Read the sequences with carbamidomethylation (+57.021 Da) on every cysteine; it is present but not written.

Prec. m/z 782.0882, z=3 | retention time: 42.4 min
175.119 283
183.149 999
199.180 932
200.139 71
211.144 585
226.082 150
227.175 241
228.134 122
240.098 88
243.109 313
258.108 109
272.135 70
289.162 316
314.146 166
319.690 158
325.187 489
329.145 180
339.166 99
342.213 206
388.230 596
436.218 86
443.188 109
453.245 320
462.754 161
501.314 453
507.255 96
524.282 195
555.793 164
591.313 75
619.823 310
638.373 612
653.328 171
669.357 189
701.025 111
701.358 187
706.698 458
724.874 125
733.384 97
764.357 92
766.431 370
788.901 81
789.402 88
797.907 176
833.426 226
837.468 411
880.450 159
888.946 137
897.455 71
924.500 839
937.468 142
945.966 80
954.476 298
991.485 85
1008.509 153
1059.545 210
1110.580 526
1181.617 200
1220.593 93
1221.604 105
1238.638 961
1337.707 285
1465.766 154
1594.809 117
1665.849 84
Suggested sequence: LIPLNQAEQVGAWSAQHIVNR
Reliability: 0.99
Mods: none | Elemental formula: C104H166N32O30 | Error: -0.8 ppm | Intensity explained: 90% | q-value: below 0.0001 | Source protein: Glucosamine-6-phosphate deaminase (nagB, B6EN78) | Species: Aliivibrio salmonicida | Measured neutral mass: 2343.243 Da | Residues the ladder does not order: P3-L4
Annotated peaks:
175.119 283 y1
183.149 999 internal IP-CO
199.180 932 a2
200.139 71 internal LN-CO
211.144 585 internal IP
226.082 150 unknown
227.175 241 b2
228.134 122 internal LN
240.098 88 internal EQ-H2O
243.109 313 internal NQ
258.108 109 internal EQ
272.135 70 y2-NH3
289.162 316 y2
314.146 166 internal NQA
319.690 158 y5^2
325.187 489 internal PLN
329.145 180 internal QAE
339.166 99 unknown
342.213 206 unknown
388.230 596 y3
436.218 86 unknown
443.188 109 internal NQAE
453.245 320 internal PLNQ
462.754 161 y8^2
501.314 453 y4
507.255 96 unknown
524.282 195 internal PLNQA
555.793 164 y9^2
591.313 75 y10^2
619.823 310 y11^2
638.373 612 y5
653.328 171 internal PLNQAE
669.357 189 y12^2
701.025 111 unknown
701.358 187 unknown
706.698 458 y19^3
724.874 125 y13-NH3^2
733.384 97 y13^2
764.357 92 unknown
766.431 370 y6
788.901 81 y14-H2O^2
789.402 88 y14-H2O^2 M+1
797.907 176 y14^2
833.426 226 y15^2
837.468 411 y7
880.450 159 unknown
888.946 137 y16-NH3^2
897.455 71 y16^2
924.500 839 y8
937.468 142 unknown
945.966 80 y17-NH3^2
954.476 298 y17^2
991.485 85 unknown
1008.509 153 unknown
1059.545 210 y19^2
1110.580 526 y9
1181.617 200 y10
1220.593 93 unknown
1221.604 105 y11-NH3
1238.638 961 y11
1337.707 285 y12
1465.766 154 y13
1594.809 117 y14
1665.849 84 y15

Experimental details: The sample is from Aliivibrio salmonicida LFI1238. The proteins were cleaved with trypsin. Spectra were acquired by HCD fragmentation; the instrument was Q Exactive.